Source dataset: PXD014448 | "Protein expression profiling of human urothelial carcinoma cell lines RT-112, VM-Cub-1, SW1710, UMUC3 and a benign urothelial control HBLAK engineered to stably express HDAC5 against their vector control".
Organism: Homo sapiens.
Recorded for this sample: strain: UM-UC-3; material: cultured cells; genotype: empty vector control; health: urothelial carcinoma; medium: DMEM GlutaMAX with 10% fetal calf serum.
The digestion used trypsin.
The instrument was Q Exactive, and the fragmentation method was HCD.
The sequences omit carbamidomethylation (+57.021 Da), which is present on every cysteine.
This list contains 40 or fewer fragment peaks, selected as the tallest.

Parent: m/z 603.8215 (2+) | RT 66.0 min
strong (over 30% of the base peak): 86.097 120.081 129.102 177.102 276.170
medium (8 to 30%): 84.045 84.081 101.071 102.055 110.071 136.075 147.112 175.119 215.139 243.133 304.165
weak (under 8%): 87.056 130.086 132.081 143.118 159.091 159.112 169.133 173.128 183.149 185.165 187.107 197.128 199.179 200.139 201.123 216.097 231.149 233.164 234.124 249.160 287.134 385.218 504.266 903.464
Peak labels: -
Suggested sequence: none found